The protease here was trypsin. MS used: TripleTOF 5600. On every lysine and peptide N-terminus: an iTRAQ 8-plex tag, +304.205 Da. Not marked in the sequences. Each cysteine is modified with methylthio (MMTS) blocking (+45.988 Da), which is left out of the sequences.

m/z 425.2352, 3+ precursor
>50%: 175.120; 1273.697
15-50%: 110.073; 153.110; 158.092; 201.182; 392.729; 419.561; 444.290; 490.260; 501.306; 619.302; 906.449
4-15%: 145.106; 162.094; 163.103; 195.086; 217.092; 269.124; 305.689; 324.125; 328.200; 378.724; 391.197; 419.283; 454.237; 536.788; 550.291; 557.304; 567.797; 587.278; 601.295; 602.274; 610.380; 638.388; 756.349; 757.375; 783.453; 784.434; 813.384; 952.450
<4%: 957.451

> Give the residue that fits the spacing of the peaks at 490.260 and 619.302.
The distance between the peaks is 129.042, which fits the residue mass of glutamate (E), 129.043.

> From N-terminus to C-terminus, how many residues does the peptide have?
Number of residues: 8.

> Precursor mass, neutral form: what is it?
Take the m/z, subtract 1.00728, multiply what remains by 3, and you get 1272.684 Da.

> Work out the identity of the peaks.
H immonium = 110.073, y1-NH3 = 158.092, y1 = 175.120, int GH = 195.086, b3++ = 328.200, y3 = 391.197, precursor-NH3+++ = 419.561, y4 = 490.260, b2-NH3 = 501.306, b7++ = 550.291, y5-H2O = 601.295, y5-NH3 = 602.274, y5 = 619.302, b4 = 784.434, y7 = 813.384

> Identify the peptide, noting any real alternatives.
- RGHEVSER (0.99)

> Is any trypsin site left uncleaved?
The peptide has 1, after R1.

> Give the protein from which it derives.
Inositol 1,4,5-trisphosphate-gated calcium channel ITPR3 (ITPR3, Q14573), residues 1850 to 1857.

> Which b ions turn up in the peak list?
b3, b4 and b7.